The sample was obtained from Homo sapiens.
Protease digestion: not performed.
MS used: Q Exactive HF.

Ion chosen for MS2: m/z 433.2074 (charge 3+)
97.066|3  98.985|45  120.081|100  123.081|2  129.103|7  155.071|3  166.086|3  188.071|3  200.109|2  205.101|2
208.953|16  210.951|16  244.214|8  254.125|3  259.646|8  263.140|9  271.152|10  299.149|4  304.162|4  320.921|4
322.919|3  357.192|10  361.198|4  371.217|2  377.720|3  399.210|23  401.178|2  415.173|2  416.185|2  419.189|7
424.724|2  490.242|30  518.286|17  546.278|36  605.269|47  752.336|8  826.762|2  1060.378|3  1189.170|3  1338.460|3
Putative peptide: NRQFFDERW
Confidence: 0.99
Modifications: none
Formula: C59H80N18O16
Monoisotopic mass: 1296.6000 Da
Precursor mass error: +0.3 ppm
Matched intensity: 62%
Observed mass: 1296.600 Da
Peak identities: 120.081 -> F immonium; 200.109 -> b(3)++; 254.125 -> b(2)-NH3; 271.152 -> b(2); 361.198 -> y(2); 371.217 -> a(3); 399.210 -> b(3); 401.178 -> int DER; 490.242 -> y(3); 518.286 -> a(4); 546.278 -> b(4); 605.269 -> y(4); 752.336 -> y(5)